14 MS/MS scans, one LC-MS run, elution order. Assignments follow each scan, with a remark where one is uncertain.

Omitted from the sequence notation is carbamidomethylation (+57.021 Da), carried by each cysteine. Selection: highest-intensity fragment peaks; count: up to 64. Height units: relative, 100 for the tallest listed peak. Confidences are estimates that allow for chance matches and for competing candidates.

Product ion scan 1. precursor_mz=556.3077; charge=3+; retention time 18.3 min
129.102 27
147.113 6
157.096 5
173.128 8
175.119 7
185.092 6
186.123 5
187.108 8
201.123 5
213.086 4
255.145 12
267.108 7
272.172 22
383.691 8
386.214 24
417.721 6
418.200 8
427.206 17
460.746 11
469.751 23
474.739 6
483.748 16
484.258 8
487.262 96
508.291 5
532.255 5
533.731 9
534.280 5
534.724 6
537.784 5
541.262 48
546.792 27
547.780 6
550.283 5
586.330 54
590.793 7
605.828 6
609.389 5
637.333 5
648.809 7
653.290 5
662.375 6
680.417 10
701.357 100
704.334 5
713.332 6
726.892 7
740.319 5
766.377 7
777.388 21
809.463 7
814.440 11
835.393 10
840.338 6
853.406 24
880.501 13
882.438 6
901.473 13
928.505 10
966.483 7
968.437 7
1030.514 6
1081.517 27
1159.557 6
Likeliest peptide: IKEHKESLDVTNPR as its M+1 isotope
Assignment confidence: 90%
Also possible: -
Modified residues: none; Share of listed intensity explained: 43%; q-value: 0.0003; Protein's organism: Mus musculus
Identified fragments: 173.13 -> internal-SL-CO; 175.12 -> y1; 201.12 -> internal-SL; 255.15 -> y2-NH3; 267.11 -> internal-EH; 272.17 -> y2; 386.21 -> y3; 487.26 -> y4; 508.29 -> b4; 586.33 -> y5; 701.36 -> y6; 814.44 -> y7; 901.47 -> y8; 1030.51 -> y9

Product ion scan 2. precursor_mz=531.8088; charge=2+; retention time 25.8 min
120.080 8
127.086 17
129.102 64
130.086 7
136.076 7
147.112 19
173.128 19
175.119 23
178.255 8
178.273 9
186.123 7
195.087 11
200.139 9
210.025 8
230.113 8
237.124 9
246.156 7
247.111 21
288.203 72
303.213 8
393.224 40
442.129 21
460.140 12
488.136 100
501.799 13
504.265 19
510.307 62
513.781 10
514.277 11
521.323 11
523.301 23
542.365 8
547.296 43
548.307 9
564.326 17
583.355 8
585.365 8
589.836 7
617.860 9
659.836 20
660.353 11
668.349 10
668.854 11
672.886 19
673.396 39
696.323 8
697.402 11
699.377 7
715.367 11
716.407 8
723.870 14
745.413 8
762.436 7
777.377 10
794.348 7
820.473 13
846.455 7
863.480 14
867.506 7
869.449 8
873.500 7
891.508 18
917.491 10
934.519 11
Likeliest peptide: KAFMGPLK(+43.01)K
Assignment confidence: 35%
Also possible: K(+43.01)AFMGPLKK (5%)
The site of the modification is ambiguous.
Identified fragments (top candidate): 120.08 -> imm. F; 129.10 -> y1-H2O; 130.09 -> y1-NH3; 147.11 -> y1; 200.14 -> b2; 523.30 -> p-NH3++; 585.37 -> y5; 699.38 -> y6-NH3; 716.41 -> y6; 745.41 -> b7; 846.46 -> y7-NH3; 863.48 -> y7; 917.49 -> y8-NH3; 934.52 -> y8

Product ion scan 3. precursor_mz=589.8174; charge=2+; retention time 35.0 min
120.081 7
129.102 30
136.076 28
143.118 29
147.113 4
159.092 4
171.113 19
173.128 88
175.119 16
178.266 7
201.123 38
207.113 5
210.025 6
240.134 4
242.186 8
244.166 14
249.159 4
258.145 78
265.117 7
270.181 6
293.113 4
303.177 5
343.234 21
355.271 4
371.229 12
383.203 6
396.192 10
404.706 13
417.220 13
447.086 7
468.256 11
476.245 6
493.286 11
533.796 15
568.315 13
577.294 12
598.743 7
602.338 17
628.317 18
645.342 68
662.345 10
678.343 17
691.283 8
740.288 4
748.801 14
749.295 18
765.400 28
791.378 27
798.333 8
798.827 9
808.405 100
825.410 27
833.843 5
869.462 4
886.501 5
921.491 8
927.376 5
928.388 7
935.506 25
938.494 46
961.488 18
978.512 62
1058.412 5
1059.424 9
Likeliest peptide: SLGLYGK(+43.01)NQR
Assignment confidence: 90%
Also possible: -
Modified residues: carbamylation on K7; Precursor mass error: -0.1 ppm; Share of listed intensity explained: 59%; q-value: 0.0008
Identified fragments: 136.08 -> imm. Y; 143.12 -> internal-LG-CO; 171.11 -> internal-LG; 173.13 -> a2; 175.12 -> y1; 201.12 -> b2; 240.13 -> b3-H2O; 258.15 -> b3; 303.18 -> y2; 343.23 -> a4; 371.23 -> b4; 396.19 -> y6-NH3++; 404.71 -> y6++; 417.22 -> y3; 628.32 -> y5-NH3; 645.34 -> y5; 791.38 -> y6-NH3; 808.41 -> y6; 921.49 -> y7; 961.49 -> y8-NH3; 978.51 -> y8

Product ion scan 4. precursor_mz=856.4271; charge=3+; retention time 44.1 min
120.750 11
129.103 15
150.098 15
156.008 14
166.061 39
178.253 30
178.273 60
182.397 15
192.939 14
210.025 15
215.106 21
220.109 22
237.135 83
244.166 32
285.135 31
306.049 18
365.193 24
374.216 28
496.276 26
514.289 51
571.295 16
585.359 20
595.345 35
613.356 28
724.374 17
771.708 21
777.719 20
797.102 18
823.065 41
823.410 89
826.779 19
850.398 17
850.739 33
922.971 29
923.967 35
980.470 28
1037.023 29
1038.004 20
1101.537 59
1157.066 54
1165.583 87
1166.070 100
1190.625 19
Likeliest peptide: VHQEIDEVIGHVRHPEMADQAR as its M+1 isotope
Assignment confidence: 90%
Also possible: -
Modified residues: none; Share of listed intensity explained: 33%; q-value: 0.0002; Protein's organism: Mus musculus
Identified fragments: 237.14 -> b2; 365.19 -> b3; 374.22 -> y3; 823.07 -> y21+++; 922.97 -> y16++; 980.47 -> y17++; 1037.02 -> y18++; 1101.54 -> y19++; 1157.07 -> y20-NH3++; 1165.58 -> y20++

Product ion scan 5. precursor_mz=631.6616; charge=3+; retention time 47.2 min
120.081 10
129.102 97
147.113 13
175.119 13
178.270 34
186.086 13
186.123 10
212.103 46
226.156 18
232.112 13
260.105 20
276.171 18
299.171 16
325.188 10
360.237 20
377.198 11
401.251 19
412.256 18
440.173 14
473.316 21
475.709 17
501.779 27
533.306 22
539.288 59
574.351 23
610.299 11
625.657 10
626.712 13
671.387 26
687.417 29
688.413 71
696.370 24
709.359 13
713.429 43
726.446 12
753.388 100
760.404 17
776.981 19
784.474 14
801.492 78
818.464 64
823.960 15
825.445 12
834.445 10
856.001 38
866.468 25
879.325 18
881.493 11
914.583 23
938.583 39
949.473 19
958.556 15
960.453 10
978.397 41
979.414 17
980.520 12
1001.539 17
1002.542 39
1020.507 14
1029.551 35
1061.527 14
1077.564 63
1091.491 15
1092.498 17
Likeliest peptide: MNKETCDVIINTLGKR as its M+1 isotope
Assignment confidence: 99%
Also possible: -
Modified residues: only the fixed ones; Share of listed intensity explained: 25%; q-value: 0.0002; Protein's organism: Mus musculus
Identified fragments: 175.12 -> y1; 360.24 -> y3; 401.25 -> y7++; 440.17 -> b7++; 473.32 -> y4; 625.66 -> p-NH3+++; 671.39 -> y6-NH3; 688.41 -> y6; 784.47 -> y7-NH3; 801.49 -> y7; 823.96 -> y14++; 879.33 -> b7; 914.58 -> y8; 978.40 -> b8; 1091.49 -> b9; 1092.50 -> b9 isotope

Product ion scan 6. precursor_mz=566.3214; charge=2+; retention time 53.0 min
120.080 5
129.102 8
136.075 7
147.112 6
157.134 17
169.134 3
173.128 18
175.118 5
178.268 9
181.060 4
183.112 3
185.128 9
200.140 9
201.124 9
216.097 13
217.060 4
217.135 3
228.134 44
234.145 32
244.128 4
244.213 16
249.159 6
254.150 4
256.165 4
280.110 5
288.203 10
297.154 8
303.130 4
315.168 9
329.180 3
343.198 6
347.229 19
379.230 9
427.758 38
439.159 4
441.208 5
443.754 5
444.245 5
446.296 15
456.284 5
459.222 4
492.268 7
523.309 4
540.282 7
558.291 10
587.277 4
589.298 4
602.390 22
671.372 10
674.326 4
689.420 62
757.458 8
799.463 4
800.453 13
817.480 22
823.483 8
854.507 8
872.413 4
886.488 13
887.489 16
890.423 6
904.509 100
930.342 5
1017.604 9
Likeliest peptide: (+43.01)-AISQSGVVISK
Assignment confidence: 75%
Also possible: -
Identified fragments: 129.10 -> y1-H2O; 147.11 -> y1; 173.13 -> internal-IS-CO; 183.11 -> internal-IS-H2O; 200.14 -> a2; 201.12 -> internal-IS; 216.10 -> internal-SQ; 228.13 -> b2; 234.15 -> y2; 244.13 -> internal-SGV; 256.17 -> internal-GVV; 297.15 -> b3-H2O; 303.13 -> internal-SQS; 315.17 -> b3; 329.18 -> internal-ISQ; 343.20 -> internal-SGVV; 347.23 -> y3; 443.75 -> y9-H2O++; 444.25 -> y9-NH3++; 446.30 -> y4; 587.28 -> b6; 602.39 -> y6; 689.42 -> y7; 799.46 -> y8-H2O; 800.45 -> y8-NH3; 817.48 -> y8; 887.49 -> y9-NH3; 904.51 -> y9

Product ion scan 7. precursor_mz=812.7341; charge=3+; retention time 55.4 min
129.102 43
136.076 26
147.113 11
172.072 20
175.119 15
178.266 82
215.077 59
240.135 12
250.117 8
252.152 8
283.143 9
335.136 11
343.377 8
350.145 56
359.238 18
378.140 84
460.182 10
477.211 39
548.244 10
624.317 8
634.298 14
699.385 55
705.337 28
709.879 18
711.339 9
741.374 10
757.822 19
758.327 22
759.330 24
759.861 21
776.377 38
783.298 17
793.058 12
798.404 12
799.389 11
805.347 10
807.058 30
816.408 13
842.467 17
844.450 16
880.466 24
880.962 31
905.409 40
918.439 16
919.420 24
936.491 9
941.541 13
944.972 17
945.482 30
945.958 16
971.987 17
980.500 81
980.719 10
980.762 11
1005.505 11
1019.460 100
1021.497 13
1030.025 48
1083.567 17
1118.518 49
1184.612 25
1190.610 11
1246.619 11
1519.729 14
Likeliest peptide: (+43.01)-GNYVAEKISGQKVNEAACDIAR
Assignment confidence: 85%
Also possible: -
Modified residues: carbamylation on the N-terminus; Precursor mass error: -2.4 ppm; Share of listed intensity explained: 57%; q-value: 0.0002
Identified fragments: 136.08 -> imm. Y; 175.12 -> y1; 215.08 -> b2; 350.15 -> a3; 359.24 -> y3; 378.14 -> b3; 460.18 -> b4-NH3; 477.21 -> b4; 548.24 -> b5; 634.30 -> y5; 705.34 -> y6; 741.37 -> y20+++; 759.86 -> y14++; 776.38 -> y7; 807.06 -> p-NH3+++; 816.41 -> y15++; 880.47 -> y16++; 880.96 -> y16++ isotope; 905.41 -> y8; 944.97 -> y17++; 971.99 -> y18-NH3++; 980.50 -> y18++; 1005.51 -> b9; 1019.46 -> y9; 1030.03 -> y19++; 1118.52 -> y10; 1246.62 -> y11

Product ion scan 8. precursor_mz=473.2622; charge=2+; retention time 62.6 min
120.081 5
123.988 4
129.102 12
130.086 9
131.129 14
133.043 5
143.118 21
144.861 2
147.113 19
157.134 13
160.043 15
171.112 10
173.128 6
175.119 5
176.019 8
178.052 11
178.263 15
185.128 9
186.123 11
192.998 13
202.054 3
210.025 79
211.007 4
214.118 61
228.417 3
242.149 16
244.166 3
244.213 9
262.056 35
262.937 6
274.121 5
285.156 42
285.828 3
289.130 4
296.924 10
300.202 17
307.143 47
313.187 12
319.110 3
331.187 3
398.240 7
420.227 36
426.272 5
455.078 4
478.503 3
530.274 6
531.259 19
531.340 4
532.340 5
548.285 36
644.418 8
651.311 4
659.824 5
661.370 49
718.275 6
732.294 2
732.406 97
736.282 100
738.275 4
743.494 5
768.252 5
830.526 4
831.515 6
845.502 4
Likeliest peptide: (+43.01)-GIALQLCK
Assignment confidence: 85%
Also possible: -
Modified residues: carbamylation on the N-terminus; Precursor mass error: -1.6 ppm; Share of listed intensity explained: 53%; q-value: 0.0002; Protein's organism: Mus musculus
Identified fragments: 129.10 -> y1-H2O; 130.09 -> y1-NH3; 133.04 -> imm. C(cam); 147.11 -> y1; 157.13 -> internal-IA-CO; 185.13 -> internal-IA; 186.12 -> a2; 214.12 -> b2; 242.15 -> internal-LQ; 274.12 -> internal-LC; 285.16 -> b3; 289.13 -> y2-H2O; 307.14 -> y2; 313.19 -> internal-ALQ; 331.19 -> y5++; 398.24 -> b4; 420.23 -> y3; 426.27 -> internal-IALQ; 530.27 -> y4-H2O; 531.26 -> y4-NH3; 548.29 -> y4; 661.37 -> y5; 732.41 -> y6

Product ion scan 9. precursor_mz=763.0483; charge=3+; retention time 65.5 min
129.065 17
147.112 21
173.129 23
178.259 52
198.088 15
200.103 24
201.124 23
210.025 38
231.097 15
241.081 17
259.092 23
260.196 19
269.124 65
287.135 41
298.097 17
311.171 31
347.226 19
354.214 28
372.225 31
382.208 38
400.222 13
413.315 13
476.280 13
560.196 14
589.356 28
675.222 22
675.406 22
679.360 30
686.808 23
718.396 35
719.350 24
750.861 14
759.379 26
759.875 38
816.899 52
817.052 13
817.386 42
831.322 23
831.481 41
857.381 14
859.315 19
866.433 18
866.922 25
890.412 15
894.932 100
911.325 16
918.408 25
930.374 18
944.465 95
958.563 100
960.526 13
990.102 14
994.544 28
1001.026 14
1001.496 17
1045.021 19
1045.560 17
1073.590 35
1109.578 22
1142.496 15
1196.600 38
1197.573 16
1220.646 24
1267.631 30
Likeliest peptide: AGASIVGVN(+0.98)CHFDPSVSLQTVK
Assignment confidence: 99%
Also possible: -
Modified residues: deamidation on N9; Precursor mass error: -3.7 ppm; Share of listed intensity explained: 51%; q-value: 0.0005; Protein's organism: Mus musculus
Identified fragments: 129.07 -> b2; 147.11 -> y1; 173.13 -> internal-SI-CO; 200.10 -> b3; 201.12 -> internal-SI; 269.12 -> b4-H2O; 287.14 -> b4; 298.10 -> internal-CH; 347.23 -> y3; 372.23 -> a5; 382.21 -> b5-H2O; 400.22 -> b5; 560.20 -> internal-N(+0.98)CHF; 675.41 -> y6; 679.36 -> y12++; 750.86 -> y13-NH3++; 759.38 -> y13++; 759.88 -> y13++ isotope; 816.90 -> y14++; 866.43 -> y15++; 894.93 -> y16++; 944.47 -> y17++; 958.56 -> y9; 1001.03 -> y18++; 1073.59 -> y10; 1220.65 -> y11

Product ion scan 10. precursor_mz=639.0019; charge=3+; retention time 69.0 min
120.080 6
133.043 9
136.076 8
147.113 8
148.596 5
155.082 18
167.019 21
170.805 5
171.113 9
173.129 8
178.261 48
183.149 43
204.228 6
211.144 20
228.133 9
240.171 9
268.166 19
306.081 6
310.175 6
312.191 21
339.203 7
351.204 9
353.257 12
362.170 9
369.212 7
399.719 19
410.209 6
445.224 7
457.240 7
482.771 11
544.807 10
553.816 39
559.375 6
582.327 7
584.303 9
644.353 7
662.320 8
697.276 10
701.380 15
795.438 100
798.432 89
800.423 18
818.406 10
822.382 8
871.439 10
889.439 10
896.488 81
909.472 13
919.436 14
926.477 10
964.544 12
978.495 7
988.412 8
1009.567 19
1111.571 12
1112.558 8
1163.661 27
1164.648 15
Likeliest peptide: QLFDSAVGAVQPGPMLQR as its M+1 isotope
Assignment confidence: 90%
Also possible: -
Modified residues: none; Share of listed intensity explained: 22%; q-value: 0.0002; Protein's organism: Mus musculus
Identified fragments: 120.08 -> imm. F; 228.13 -> internal-AVG; 399.72 -> y7++; 644.35 -> y5; 662.32 -> b6; 701.38 -> y6; 798.43 -> y7; 818.41 -> b8; 871.44 -> b9-H2O; 889.44 -> b9; 909.47 -> y8-NH3; 926.48 -> y8

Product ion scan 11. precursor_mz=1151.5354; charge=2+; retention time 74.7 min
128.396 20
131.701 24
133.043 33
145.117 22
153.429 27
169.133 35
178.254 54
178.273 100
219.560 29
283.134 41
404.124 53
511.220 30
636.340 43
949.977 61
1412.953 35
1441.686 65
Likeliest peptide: DAGCPVFLYEFQHTPSSFAK as its M+1 isotope
Assignment confidence: 60%
Also possible: -
Identified fragments: 133.04 -> imm. C(cam); 404.12 -> b4; 636.34 -> y6; 1441.69 -> y12

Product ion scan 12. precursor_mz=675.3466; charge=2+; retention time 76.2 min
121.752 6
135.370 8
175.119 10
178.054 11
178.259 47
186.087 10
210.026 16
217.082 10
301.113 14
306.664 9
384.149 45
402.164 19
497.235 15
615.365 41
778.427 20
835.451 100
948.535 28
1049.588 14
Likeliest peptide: (+43.01)-AADTIGYPVMIR
Assignment confidence: 90%
Also possible: -
Modified residues: carbamylation on the N-terminus; Precursor mass error: -1.7 ppm; Share of listed intensity explained: 77%; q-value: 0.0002; Protein's organism: Mus musculus
Identified fragments: 175.12 -> y1; 186.09 -> b2; 217.08 -> internal-DT; 301.11 -> b3; 384.15 -> b4-H2O; 402.16 -> b4; 497.24 -> b5-H2O; 615.37 -> y5; 778.43 -> y6; 835.45 -> y7; 948.54 -> y8; 1049.59 -> y9

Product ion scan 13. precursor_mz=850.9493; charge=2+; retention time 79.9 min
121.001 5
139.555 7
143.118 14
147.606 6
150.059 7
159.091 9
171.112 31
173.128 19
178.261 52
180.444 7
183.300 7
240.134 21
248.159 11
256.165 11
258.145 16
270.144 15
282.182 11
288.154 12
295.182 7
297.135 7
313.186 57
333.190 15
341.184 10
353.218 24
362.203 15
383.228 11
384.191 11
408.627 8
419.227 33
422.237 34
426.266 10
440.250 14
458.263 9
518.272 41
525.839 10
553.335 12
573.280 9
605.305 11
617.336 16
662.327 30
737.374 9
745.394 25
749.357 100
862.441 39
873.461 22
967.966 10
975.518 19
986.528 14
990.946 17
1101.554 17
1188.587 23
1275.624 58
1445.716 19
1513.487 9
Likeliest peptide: (+43.01)-VIGLSSDLQQVGGASAR
Assignment confidence: 85%
Also possible: -
Modified residues: carbamylation on the N-terminus; Precursor mass error: -0.7 ppm; Share of listed intensity explained: 38%; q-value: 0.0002; Protein's organism: Mus musculus
Identified fragments: 240.13 -> internal-GLS-H2O; 256.17 -> b2; 258.15 -> internal-GLS; 270.14 -> internal-LSS-H2O; 288.15 -> internal-LSS; 295.18 -> b3-H2O; 313.19 -> b3; 333.19 -> y3; 426.27 -> b4; 518.27 -> y6; 617.34 -> y7; 745.39 -> y8; 873.46 -> y9; 986.53 -> y10; 1101.55 -> y11; 1188.59 -> y12; 1275.62 -> y13; 1445.72 -> y15

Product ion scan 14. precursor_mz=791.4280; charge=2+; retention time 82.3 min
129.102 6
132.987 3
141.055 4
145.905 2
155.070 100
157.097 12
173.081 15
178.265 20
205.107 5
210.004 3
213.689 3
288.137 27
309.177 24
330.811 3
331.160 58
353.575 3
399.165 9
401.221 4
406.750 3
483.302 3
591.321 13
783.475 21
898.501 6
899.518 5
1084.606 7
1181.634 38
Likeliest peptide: (+43.01)-IMLPWDPSGKIGPK
Assignment confidence: 35%
Also possible: -
Identified fragments: 129.10 -> a1; 157.10 -> b1; 288.14 -> b2; 399.17 -> internal-PWD; 401.22 -> b3; 591.32 -> y11++; 783.48 -> y8; 898.50 -> y9; 1181.63 -> y11

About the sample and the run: Biological source: Mus musculus. The protein sample was treated with trypsin for digestion. The fragmentation method was HCD, and the measurements were made on Orbitrap Fusion Lumos.